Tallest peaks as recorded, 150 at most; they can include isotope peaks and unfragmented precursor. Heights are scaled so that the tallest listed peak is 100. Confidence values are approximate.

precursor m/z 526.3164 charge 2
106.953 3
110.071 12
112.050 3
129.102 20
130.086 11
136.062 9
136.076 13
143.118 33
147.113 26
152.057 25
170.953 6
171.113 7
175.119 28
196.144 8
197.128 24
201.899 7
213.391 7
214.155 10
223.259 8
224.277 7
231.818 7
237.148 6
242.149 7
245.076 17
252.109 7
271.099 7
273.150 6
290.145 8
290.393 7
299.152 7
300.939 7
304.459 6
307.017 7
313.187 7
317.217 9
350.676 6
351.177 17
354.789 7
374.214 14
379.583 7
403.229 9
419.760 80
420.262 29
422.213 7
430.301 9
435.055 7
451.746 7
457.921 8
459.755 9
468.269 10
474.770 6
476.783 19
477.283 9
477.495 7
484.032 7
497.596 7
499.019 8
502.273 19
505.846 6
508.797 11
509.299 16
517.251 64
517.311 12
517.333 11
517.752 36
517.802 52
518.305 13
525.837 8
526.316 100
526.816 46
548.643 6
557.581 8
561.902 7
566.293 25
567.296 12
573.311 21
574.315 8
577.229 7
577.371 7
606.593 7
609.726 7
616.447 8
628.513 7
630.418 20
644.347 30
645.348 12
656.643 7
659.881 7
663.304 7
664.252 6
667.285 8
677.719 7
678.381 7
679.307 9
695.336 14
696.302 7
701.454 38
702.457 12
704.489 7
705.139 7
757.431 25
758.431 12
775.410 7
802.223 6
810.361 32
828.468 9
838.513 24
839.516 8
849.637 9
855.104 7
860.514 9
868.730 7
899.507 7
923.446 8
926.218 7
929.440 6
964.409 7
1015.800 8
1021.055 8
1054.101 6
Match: VNHALSLGLK (confidence 99%)
PTMs: none | Monoisotopic mass: 1050.6186 Da | Precursor error: -0.3 ppm | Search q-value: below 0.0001 | Organism: Chlamydomonas reinhardtii | Order not fixed by the main ion series: G8-L9
Explained peaks:
y1 +K	147.113
y3 +GL	317.217
y4 +L	430.301
y5 +S	517.333
y6 +L	630.418
y7 +A	701.454
y8 +H	838.513
y8(2+)	419.760
y9(2+) +N	476.783
b3 +VNH	351.177
b4 +A	422.213
y1-H2O	129.102
y1-NH3	130.086
y9-NH3(2+)	468.269
b8-NH3	775.410
precursor-H2O(2+)	517.311
precursor-NH3(2+)	517.802
precursor(2+)	526.316
Imm-H	110.071
y8(2+) M+1	420.262
y9(2+) M+1	477.283
precursor-NH3(2+) M+1	518.305
precursor(2+) M+1	526.816
y7 M+1	702.457
y8 M+1	839.516
Apparently also in the isolation window: QLDEYLDR (2+, m/z 526.26): y1 175.119, b2 242.149, y2 290.145, y3 403.229, y4 566.293, y5 695.336, y6 810.361, y7 923.446

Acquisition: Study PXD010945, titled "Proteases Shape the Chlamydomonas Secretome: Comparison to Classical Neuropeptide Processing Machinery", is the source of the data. The sample was prepared from Chlamydomonas reinhardtii. Sample details: material: soluble secretome of mating gametes; extract: SDS-PAGE gel slice, tryptic digest. The protease used was trypsin. The spectra were recorded on Orbitrap Fusion.